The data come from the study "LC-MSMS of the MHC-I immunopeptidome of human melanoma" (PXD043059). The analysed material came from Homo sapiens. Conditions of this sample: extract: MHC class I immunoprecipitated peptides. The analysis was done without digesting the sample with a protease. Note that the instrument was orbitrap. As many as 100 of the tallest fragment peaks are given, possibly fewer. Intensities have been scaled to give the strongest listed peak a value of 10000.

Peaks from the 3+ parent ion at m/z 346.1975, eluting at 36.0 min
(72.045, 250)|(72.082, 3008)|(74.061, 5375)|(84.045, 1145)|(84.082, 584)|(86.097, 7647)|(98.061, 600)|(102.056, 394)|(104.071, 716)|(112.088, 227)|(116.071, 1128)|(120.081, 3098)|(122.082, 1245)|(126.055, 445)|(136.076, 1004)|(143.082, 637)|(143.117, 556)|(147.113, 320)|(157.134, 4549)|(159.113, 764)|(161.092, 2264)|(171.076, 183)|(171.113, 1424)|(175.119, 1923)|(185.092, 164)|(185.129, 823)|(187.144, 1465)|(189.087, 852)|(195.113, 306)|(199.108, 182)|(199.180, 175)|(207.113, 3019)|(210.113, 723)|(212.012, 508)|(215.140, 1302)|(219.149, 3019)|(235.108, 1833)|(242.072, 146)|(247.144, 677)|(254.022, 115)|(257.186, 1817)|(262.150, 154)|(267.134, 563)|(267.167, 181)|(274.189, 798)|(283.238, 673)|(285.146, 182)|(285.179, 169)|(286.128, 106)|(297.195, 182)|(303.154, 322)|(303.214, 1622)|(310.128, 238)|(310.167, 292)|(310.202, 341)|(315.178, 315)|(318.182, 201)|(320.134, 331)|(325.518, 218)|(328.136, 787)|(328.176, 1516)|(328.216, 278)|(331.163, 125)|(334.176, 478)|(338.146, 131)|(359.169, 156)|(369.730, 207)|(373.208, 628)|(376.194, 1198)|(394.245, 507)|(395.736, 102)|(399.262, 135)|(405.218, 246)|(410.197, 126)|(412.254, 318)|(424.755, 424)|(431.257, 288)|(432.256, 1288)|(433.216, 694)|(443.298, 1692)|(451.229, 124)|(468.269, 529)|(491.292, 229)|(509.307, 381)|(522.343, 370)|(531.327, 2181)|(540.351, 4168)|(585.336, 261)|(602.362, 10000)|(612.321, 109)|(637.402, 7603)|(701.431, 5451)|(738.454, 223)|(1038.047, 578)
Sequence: TSFVAVEKR, very strong, 99%
Mods: none; Formula: C46H77N13O14; Error: -0.6 ppm; Matched intensity: 39%; Cleavages seen: 8 of 8; Protein match: Protein mono-ADP-ribosyltransferase PARP4 (PARP4, Q9UKK3); Organism: Homo sapiens; Precursor neutral mass: 1035.571 Da
Identified fragments:
y1: 175.12
y2: 303.21
y3: 432.26
y4: 531.33
y5: 602.36
y6: 701.43
y7++: 424.76
y8++: 468.27
b2: 189.09
y5-NH3: 585.34
b2-H2O: 171.08
a1: 74.06
a2: 161.09
int(FVA): 318.18
int(SFV): 334.18
imm. V: 72.08
imm. E-H2O: 84.05
imm. K-NH3: 84.08
imm. E: 102.06
imm. R-NH3: 112.09
imm. F: 120.08
Looks chimeric with: AIITPPPAKK/3 at m/z 345.89, with y1 147.11, b2 185.13, b4 399.26, y4 443.30, y5 540.35, y6 637.40, y7 738.45